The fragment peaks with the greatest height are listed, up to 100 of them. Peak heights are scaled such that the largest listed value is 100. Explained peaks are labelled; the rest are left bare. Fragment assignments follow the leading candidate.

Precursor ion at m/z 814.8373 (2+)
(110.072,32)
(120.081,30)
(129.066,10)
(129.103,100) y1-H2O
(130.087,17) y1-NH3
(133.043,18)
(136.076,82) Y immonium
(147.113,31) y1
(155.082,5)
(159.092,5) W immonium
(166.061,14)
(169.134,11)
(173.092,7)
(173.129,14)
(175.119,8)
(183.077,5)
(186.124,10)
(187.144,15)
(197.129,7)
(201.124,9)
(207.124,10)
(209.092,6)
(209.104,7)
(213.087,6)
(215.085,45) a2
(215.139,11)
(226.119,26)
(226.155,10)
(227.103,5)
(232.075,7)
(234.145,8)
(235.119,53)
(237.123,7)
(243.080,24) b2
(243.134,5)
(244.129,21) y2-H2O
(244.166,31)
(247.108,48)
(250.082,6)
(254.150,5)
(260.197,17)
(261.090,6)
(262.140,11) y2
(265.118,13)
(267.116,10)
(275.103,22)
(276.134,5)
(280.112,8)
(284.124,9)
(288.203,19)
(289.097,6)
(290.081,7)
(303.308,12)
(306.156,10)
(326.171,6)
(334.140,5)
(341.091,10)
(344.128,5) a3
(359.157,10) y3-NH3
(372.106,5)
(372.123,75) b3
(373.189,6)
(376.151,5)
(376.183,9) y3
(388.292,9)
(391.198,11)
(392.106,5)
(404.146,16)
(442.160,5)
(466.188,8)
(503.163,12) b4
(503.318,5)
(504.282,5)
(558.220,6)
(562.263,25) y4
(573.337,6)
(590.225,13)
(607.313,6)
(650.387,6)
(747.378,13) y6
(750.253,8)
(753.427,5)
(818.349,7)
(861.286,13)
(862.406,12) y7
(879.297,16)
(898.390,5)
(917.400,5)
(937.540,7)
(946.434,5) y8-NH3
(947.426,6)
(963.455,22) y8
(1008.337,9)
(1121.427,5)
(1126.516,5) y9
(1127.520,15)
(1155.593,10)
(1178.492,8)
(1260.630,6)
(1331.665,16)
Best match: C(pyrocam)VEMYTDGKWNDK, probability 40%
Neutral mass: 1627.660 Da

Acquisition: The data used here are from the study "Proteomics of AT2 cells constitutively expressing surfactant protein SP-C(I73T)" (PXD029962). The sample analysed here came from Mus musculus. Sample conditions: strain: C57BL/6J; material: isolated lung alveolar type 2 cells; genotype: Sftpc I73T knock-in with Emc3 deletion in AT2 cells (I73T/CreERT;Emc3 flox/flox). The digest was prepared with trypsin. Mass spectrometer Q Exactive HF, fragmentation HCD.